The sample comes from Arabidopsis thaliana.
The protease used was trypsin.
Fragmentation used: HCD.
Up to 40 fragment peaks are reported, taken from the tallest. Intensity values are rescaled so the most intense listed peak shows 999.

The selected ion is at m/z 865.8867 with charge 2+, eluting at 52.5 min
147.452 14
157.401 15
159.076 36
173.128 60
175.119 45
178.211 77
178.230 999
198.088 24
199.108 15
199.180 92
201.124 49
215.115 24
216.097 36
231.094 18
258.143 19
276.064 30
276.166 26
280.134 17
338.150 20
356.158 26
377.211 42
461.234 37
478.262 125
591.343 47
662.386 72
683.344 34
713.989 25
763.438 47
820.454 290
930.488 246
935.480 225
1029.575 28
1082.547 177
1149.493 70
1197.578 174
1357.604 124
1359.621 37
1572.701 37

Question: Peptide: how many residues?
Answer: The peptide is 17 residues long.

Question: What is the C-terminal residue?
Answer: R, that is, arginine.

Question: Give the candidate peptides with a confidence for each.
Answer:
* SAGGTC(+57.02)DFDGTAITTTR, near certain

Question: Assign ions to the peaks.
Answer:
159.076 b2
175.119 y1
198.088 b3-H2O
216.097 b3
276.064 C(+57.02)D internal
276.166 y2
356.158 b5-H2O
377.211 y3
461.234 y4-NH3
478.262 y4
591.343 y5
662.386 y6
763.438 y7
820.454 y8
935.480 y9
1082.547 y10
1197.578 y11
1357.604 y12
1572.701 y15

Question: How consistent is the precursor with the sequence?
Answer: The theoretical m/z is 865.8861, which gives an error of +0.6 ppm.

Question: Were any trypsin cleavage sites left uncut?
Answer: None.